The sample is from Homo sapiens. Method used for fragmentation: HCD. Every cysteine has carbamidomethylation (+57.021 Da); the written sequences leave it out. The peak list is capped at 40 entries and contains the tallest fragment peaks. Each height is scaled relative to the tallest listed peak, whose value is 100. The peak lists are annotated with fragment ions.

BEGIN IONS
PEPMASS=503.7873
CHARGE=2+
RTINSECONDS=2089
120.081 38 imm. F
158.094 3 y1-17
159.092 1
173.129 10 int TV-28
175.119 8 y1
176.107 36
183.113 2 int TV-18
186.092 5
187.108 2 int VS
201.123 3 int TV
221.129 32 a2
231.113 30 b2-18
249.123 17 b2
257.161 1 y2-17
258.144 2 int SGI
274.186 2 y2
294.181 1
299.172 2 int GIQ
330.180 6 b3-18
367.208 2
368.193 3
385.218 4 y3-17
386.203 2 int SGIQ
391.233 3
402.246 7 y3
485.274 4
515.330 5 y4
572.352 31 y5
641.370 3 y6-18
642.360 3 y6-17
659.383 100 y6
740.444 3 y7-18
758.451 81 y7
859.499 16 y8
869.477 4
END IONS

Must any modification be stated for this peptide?
No modification to report.

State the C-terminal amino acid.
Arginine (R).

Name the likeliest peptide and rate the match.
FTVSGIQVR
Est. probability: 99%

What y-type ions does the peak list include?
y1, y2, y3, y4, y5, y6, y7 and y8.